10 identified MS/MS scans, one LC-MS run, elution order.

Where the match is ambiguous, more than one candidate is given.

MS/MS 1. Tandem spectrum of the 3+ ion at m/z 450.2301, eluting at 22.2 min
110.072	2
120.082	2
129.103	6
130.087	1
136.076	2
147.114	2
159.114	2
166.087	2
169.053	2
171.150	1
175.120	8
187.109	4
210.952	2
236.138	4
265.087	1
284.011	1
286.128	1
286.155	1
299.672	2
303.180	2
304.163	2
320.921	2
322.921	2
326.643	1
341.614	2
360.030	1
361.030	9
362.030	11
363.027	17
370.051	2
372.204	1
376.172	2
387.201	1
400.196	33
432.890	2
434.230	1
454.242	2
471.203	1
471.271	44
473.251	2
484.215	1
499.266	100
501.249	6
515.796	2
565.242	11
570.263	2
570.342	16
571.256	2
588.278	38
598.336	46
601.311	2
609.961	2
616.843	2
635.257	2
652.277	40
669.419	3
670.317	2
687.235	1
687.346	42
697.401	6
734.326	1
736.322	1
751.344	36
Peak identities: 499.266: b4, 598.336: b5, 471.271: a4, 687.346: y6-CH4SO, 652.277: y5, 588.278: y10-NH3 2+, 751.344: y6, 400.196: b3, 570.342: a5, 565.242: y4, 175.120: y1, 501.249: y4-CH4SO, 697.401: b6, 187.109: int VS, 299.672: b5 2+, 635.257: y5-NH3, 159.114: int VS-CO, 304.163: y2, 376.172: y6 2+, 734.326: y6-NH3, 387.201: y3-CH4SO, 286.155: b2, 372.204: a3, 326.643: y5 2+
Suggested sequence: RENVVVSNM[Oxidation]ER
Match confidence: 99%
Also possible: none
Formula: C53H93N19O20S | Calculated mass: 1347.6565 Da | Order taken from the database: R1-E2, N8-M9

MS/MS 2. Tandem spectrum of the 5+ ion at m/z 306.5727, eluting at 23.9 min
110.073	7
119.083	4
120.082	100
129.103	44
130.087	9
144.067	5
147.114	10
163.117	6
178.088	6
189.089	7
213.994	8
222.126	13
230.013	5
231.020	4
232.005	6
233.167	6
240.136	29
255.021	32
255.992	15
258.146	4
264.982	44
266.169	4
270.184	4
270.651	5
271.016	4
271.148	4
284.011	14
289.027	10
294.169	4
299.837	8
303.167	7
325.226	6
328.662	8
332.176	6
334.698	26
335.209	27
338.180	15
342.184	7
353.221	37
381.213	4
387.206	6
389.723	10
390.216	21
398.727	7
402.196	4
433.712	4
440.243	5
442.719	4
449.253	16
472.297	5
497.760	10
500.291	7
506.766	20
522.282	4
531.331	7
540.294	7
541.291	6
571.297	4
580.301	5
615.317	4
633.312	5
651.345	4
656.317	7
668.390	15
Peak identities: 120.082: Imm-F, 129.103: y1-H2O, 353.221: b3-NH3, 240.136: b2-NH3, 334.698: y5 2+, 390.216: y6-NH3 2+, 506.766: y8 2+, 449.253: y7 2+, 338.180: y8 3+, 668.390: y5, 147.114: y1, 389.723: y6-H2O 2+, 497.760: y8-H2O 2+, 130.087: y1-NH3, 299.837: y7 3+, 531.331: y4, 303.167: parent-NH3 5+, 500.291: b4-NH3, 398.727: y6 2+, 110.073: Imm-H, 387.206: y9 3+, 580.301: y9 2+, 440.243: y7-H2O 2+, 522.282: int HRVE, 294.169: int HR, 266.169: y4 2+, 571.297: y9-H2O 2+, 615.317: b5-NH3, 258.146: y2-H2O
Suggested sequence: QKLFDTQHRVEK
Match confidence: 99%
Also possible: none
Formula: C67H109N21O20 | Calculated mass: 1527.8158 Da | Order taken from the database: Q1-L3, R9-E11

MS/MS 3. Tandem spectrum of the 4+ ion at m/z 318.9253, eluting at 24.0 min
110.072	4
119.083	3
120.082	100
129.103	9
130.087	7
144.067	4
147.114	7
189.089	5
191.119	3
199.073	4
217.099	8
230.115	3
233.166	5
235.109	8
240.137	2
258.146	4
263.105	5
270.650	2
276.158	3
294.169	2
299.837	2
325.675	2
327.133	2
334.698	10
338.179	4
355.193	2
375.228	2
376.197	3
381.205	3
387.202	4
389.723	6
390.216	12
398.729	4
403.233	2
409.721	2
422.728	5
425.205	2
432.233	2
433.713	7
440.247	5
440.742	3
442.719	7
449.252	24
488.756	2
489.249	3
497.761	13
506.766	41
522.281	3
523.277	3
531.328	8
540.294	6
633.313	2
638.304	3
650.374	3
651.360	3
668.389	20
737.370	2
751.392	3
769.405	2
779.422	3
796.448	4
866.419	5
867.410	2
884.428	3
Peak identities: 120.082: Imm-F, 506.766: y8 2+, 449.252: y7 2+, 668.389: y5, 497.761: y8-H2O 2+, 390.216: y6-NH3 2+, 334.698: y5 2+, 129.103: y1-H2O, 235.109: int FD-CO, 531.328: y4, 147.114: y1, 130.087: y1-NH3, 389.723: y6-H2O 2+, 263.105: int FD, 233.166: a2, 440.247: y7-H2O 2+, 796.448: y6, 258.146: y2-H2O, 110.072: Imm-H, 398.729: y6 2+, 338.179: y8 3+, 387.202: y9 3+, 230.115: int TQ, 522.281: int HRVE, 376.197: b9 3+, 651.360: y5-NH3, 276.158: y2, 440.742: y7-NH3 2+, 650.374: y5-H2O, 779.422: y6-NH3, 523.277: int TQHR, 294.169: int HR, 375.228: y3, 299.837: y7 3+
Suggested sequence: LFDTQHRVEK
Match confidence: 99%
Also possible: none
Formula: C56H89N17O17 | Calculated mass: 1271.6622 Da | Order taken from the database: none

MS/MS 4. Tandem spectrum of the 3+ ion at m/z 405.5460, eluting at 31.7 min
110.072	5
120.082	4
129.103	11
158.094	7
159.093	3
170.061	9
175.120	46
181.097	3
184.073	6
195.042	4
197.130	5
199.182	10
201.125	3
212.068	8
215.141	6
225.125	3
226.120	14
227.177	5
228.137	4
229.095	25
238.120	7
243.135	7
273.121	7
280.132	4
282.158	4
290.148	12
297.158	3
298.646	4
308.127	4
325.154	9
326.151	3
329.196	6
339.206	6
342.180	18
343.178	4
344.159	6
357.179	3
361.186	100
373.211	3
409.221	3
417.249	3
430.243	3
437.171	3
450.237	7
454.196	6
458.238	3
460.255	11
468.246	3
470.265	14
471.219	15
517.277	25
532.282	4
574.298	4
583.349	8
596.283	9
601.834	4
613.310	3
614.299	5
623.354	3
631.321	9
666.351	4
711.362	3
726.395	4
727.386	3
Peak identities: 361.186: y3, 175.120: y1, 517.277: y5, 229.095: b2, 342.180: b3, 471.219: b4, 470.265: int NLEI, 290.148: y2, 460.255: y4, 325.154: b3-NH3, 631.321: y6, 212.068: b2-NH3, 158.094: y1-NH3, 243.135: int LE, 273.121: y2-NH3, 215.141: int LE-CO, 454.196: b4-NH3, 344.159: y3-NH3, 614.299: y6-NH3, 726.395: y7-H2O, 228.137: int NL, 343.178: y3-H2O, 181.097: y3 2+, 225.125: int LE-H2O, 727.386: y7-NH3, 613.310: y6-H2O, 357.179: int NLE
Suggested sequence: NNLEINGVADR
Match confidence: 99%
Also possible: none
Formula: C49H83N17O19 | Calculated mass: 1213.6051 Da | Order taken from the database: none

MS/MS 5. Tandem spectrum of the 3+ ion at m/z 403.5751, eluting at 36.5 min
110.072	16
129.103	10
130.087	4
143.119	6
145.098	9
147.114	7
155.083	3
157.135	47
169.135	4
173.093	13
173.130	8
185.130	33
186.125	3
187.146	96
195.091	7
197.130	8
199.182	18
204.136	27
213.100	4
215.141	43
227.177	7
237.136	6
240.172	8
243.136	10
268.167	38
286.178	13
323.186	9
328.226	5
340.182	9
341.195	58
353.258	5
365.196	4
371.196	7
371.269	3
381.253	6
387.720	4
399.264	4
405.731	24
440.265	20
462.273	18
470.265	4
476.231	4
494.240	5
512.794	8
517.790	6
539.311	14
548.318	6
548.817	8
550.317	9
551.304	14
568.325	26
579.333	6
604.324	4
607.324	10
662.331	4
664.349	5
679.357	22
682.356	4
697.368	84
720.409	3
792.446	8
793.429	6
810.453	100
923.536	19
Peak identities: 810.453: y7, 187.146: int TL-CO, 697.368: y6, 341.195: y3, 157.135: a2, 215.141: int TL, 268.167: b3-H2O, 185.130: b2, 204.136: y2, 568.325: y5, 405.731: y7 2+, 440.265: y4, 923.536: y8, 199.182: int LL-CO, 462.273: y8 2+, 110.072: Imm-H, 539.311: y10-H2O 2+, 173.093: int AT, 286.178: b3, 129.103: y1-H2O, 243.136: int LQ[Deamidated], 145.098: int AT-CO, 323.186: y3-H2O, 512.794: y9 2+, 197.130: int TL-H2O, 548.817: y10 2+ iso1, 371.196: int LQ[Deamidated]Q, 227.177: int LL, 195.091: int HG, 147.114: y1, 548.318: y10 2+, 381.253: b4-H2O, 237.136: int VH, 793.429: y7-NH3, 494.240: int Q[Deamidated]QVH, 328.226: int TLL, 130.087: y1-NH3, 399.264: b4, 470.265: int LQ[Deamidated]QV, 365.196: int QVH, 155.083: int AT-H2O, 186.125: y2-H2O, 371.269: a4
Suggested sequence: IATLLQ[Deamidated]QVHGK
Match confidence: 99%
Also possible: none
Formula: C54H93N15O16 | Calculated mass: 1207.6925 Da | Order taken from the database: none

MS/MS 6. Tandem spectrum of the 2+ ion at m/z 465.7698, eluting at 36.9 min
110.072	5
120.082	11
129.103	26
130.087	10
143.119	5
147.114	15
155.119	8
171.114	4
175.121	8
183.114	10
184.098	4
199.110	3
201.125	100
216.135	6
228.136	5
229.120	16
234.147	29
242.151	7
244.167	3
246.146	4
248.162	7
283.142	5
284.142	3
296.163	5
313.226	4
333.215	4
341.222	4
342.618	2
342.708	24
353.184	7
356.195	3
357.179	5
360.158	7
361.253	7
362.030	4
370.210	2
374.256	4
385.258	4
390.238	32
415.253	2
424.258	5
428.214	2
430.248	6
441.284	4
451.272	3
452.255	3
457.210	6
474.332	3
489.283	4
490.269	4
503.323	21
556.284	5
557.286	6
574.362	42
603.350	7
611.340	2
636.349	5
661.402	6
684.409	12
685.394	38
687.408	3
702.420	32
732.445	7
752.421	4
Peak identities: 201.125: a2, 574.362: y6, 685.394: y7-NH3, 702.420: y7, 390.238: y4, 234.147: y2, 129.103: y1-H2O, 342.708: y7-H2O 2+, 503.323: y5, 229.120: b2, 147.114: y1, 684.409: y7-H2O, 130.087: y1-NH3, 242.151: int LQ, 216.135: y2-H2O, 143.119: int LG-CO, 357.179: b3, 171.114: int LG, 333.215: y3, 341.222: int ALGV, 370.210: int QALG, 428.214: b4
Suggested sequence: N[Deamidated]LQALGVSK
Match confidence: 99%
Also possible: none
Formula: C40H71N11O14 | Calculated mass: 929.5182 Da | Order taken from the database: N1-L2

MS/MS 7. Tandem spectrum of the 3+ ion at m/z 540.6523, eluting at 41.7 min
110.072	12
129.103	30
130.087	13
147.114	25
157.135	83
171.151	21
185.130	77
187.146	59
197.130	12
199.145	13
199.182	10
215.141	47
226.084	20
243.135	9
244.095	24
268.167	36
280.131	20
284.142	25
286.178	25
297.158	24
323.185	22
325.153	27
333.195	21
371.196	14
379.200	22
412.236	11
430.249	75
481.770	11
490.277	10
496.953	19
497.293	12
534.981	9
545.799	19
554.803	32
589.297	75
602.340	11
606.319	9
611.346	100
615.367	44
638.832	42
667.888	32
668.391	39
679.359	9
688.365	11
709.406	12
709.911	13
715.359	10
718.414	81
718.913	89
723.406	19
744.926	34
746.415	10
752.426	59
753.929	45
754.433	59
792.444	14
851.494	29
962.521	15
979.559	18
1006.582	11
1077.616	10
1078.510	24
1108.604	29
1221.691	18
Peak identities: 611.346: y10 2+, 718.913: y12 2+ iso1, 157.135: a2, 718.414: y12 2+, 185.130: b2, 430.249: y3, 187.146: int TL-CO, 752.426: y6, 754.433: y13 2+ iso1, 215.141: int TL, 753.929: y13 2+, 615.367: y5, 668.391: y11 2+ iso1, 268.167: b3-H2O, 744.926: y13-H2O 2+, 667.888: y11 2+, 554.803: y9 2+, 129.103: y1-H2O, 851.494: y7, 1108.604: y9, 284.142: int PW, 147.114: y1, 286.178: b3, 323.185: int HGK, 333.195: y2, 979.559: y8, 1221.691: y10, 962.521: y8-NH3, 371.196: int LQ[Deamidated]Q, 709.911: y12-H2O 2+ iso1, 130.087: y1-NH3, 110.072: Imm-H, 197.130: int TL-H2O, 709.406: y12-H2O 2+, 481.770: y8-NH3 2+, 412.236: y3-H2O, 490.277: y8 2+, 243.135: int LQ[Deamidated], 534.981: parent-NH3 3+
Suggested sequence: IATLLQ[Deamidated]QVHGKPWK
Match confidence: 98%
Also possible: none
Formula: C76H122N20O19 | Calculated mass: 1618.9195 Da | Order taken from the database: G10-K11

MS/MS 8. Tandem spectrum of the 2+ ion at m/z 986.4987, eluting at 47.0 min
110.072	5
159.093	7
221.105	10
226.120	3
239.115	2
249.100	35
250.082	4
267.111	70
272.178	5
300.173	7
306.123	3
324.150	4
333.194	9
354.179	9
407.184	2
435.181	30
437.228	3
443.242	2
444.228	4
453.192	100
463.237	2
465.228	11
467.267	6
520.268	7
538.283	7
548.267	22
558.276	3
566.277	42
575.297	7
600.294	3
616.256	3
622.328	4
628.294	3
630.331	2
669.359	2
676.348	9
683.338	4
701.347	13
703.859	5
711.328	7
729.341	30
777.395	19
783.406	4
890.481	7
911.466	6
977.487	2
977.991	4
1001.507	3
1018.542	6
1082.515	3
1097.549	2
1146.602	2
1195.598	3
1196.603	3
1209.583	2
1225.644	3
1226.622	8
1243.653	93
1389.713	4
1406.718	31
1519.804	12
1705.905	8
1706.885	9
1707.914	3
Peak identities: 453.192: b3, 1243.653: y10, 267.111: b2, 566.277: b4, 249.100: b2-H2O, 1406.718: y11, 729.341: b5, 435.181: b3-H2O, 548.267: b4-H2O, 777.395: y6, 701.347: a5, 1519.804: y12, 333.194: y2, 676.348: y5, 354.179: int PQQ, 1226.622: y10-NH3, 300.173: int WL, 538.283: a4, 575.297: y4, 711.328: b5-H2O, 890.481: y7, 159.093: Imm-W, 1018.542: y8, 467.267: int PQQI, 272.178: int WL-CO, 110.072: Imm-H, 703.859: y11 2+, 324.150: int HW, 977.991: parent-NH3 2+, 444.228: y3-NH3, 622.328: y10 2+, 437.228: y7-NH3 2+, 226.120: int PQ, 1082.515: b8, 1196.603: b9 iso1, 1195.598: b9, 558.276: y4-NH3, 1001.507: y8-NH3, 600.294: int HWLY, 1225.644: y10-H2O, 463.237: int WLY, 239.115: a2, 977.487: parent-H2O 2+, 1146.602: y9, 669.359: int PQQITT, 443.242: y3-H2O
Suggested sequence: EHWLYPQQITTNQWK
Match confidence: 99%
Also possible: none
Formula: C92H130N24O25 | Calculated mass: 1970.9639 Da | Order taken from the database: E1-H2, N12-Q13, W14-K15

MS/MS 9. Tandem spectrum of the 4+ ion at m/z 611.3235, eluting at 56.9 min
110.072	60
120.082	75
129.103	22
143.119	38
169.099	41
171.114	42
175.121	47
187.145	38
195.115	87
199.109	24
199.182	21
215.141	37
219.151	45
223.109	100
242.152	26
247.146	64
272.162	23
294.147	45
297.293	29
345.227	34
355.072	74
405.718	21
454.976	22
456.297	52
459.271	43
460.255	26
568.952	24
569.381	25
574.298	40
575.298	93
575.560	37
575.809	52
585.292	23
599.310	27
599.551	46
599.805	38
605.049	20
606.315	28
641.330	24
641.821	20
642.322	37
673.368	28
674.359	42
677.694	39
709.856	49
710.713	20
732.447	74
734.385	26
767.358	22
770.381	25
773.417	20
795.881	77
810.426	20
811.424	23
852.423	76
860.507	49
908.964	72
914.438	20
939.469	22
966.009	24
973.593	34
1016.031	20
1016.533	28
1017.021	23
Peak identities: 795.881: y14 2+, 852.423: y15 2+, 908.964: y16 2+, 110.072: Imm-H, 709.856: y12 2+, 175.121: y1, 459.271: y4, 574.298: y5, 677.694: y18 3+, 345.227: y3, 606.315: y16 3+, 1016.533: y18 2+ iso1, 673.368: y6, 734.385: y20 3+, 641.330: y11 2+, 272.162: int AVT, 939.469: y8, 405.718: y7 2+, 810.426: y7, 1016.031: y18 2+, 710.713: y19 3+
Suggested sequence: [Carbamyl]-TPAVTLLLGDHGWVEHVDNGIR
Match confidence: 99%
Also possible: none
Formula: C108H168N32O33 | Calculated mass: 2441.2452 Da | Order taken from the database: T1-P2, T5-L6, G9-D10, G12-V14, G20-I21

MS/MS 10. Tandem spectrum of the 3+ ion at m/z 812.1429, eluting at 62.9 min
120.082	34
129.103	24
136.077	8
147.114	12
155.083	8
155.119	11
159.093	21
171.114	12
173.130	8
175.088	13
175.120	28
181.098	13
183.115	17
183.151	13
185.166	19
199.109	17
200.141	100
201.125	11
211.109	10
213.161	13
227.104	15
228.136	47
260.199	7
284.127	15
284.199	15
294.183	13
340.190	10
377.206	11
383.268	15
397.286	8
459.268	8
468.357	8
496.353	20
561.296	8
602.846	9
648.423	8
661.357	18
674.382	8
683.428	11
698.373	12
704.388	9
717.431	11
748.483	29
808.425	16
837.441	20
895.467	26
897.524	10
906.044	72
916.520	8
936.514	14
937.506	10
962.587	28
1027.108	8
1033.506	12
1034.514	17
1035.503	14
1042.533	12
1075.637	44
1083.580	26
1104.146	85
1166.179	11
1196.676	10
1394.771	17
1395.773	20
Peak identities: 200.141: a2, 1104.146: y20 2+, 906.044: y16 2+, 228.136: b2, 1075.637: y19 2+, 748.483: y14 2+, 962.587: y17 2+, 175.120: y1, 159.093: Imm-W, 199.109: int PE-CO, 183.115: int TV-H2O, 227.104: int PE, 284.199: int VAL, 284.127: int GPE, 171.114: int LG, 717.431: y19 3+, 201.125: int TV, 340.190: int PEL, 897.524: y16-NH3 2+, 211.109: b2-NH3, 155.083: int GP, 1027.108: y18 2+, 173.130: int TV-CO, 648.423: y12 2+
Suggested sequence: NLGPELWETVALALGVQRLAKR
Match confidence: 90%
Also possible: none
Formula: C110H184N32O30 | Calculated mass: 2433.3856 Da | Order taken from the database: N1-L2, W7-E8, T9-V10, A11-K21

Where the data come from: The specimen is from Homo sapiens. Peptides were produced with trypsin as the protease. The peptide ions were fragmented by HCD.